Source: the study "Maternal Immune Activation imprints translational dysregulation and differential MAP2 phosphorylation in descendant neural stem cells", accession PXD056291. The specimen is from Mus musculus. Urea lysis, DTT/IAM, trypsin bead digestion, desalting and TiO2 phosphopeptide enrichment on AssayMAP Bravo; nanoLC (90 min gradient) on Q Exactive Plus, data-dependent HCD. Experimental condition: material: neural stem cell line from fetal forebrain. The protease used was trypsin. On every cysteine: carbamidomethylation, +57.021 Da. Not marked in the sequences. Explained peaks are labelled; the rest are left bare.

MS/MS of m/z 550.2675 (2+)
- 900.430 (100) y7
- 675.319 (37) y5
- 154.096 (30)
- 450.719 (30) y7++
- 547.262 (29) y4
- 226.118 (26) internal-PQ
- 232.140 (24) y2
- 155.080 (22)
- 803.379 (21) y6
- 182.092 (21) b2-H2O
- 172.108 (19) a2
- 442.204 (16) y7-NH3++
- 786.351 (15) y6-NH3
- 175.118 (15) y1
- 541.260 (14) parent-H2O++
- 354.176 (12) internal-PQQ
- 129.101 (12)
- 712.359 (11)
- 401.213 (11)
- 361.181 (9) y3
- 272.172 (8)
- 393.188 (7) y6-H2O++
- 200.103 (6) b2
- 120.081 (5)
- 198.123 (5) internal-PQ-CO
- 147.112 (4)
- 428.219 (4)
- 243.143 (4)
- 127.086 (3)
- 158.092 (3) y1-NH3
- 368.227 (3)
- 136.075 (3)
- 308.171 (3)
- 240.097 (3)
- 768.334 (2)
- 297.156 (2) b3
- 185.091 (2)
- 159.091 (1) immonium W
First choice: QAPQQWEGR
Probability: 99%
Calculated mass: 1098.5207 Da
Precursor error: -0.2 ppm
Intensity explained: 76%
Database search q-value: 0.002
From protein: Mammalian ependymin-related protein 1 (Epdr1, Q99M71)
Position in protein: 43-51
Neutral mass: 1098.520 Da
Residues the ladder does not order: Q1-A2